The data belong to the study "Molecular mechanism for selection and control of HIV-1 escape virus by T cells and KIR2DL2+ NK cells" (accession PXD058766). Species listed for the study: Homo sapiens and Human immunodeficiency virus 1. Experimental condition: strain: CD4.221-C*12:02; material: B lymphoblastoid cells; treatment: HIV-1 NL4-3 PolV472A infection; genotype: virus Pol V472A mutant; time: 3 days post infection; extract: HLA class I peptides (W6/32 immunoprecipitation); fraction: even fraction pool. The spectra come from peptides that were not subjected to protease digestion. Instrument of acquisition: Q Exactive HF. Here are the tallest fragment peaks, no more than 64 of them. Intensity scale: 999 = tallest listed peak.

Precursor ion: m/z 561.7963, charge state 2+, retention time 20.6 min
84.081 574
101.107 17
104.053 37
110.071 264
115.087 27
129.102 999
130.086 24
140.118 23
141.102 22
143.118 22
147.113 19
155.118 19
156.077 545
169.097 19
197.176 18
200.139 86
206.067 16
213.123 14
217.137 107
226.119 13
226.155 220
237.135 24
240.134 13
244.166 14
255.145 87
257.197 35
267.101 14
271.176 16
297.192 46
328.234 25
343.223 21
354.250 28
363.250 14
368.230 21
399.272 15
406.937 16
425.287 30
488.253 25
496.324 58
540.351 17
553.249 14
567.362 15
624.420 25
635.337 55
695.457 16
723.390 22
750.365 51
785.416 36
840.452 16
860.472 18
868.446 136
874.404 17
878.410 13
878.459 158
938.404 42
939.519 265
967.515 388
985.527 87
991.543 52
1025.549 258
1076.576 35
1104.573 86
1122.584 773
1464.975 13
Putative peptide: MLKDRSHVH (99%)
Modified residues: none; Elemental formula: C47H79N17O13S; Calculated monoisotopic mass: 1121.5764 Da; Intensity explained: 58%; Cleavages seen: 6 of 8; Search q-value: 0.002; Organism: Homo sapiens; Precursor neutral mass: 1121.578 Da
Annotated peaks: 84.081 immonium K-17, 101.107 immonium K, 104.053 immonium M, 110.071 immonium H, 156.077 y1, 217.137 a2, 237.135 y2-18, 255.145 y2, 488.253 b4, 635.337 y5, 750.365 y6, 840.452 a7, 868.446 b7, 878.459 y7, 939.519 a8, 967.515 b8, 991.543 y8, 1122.584 precursor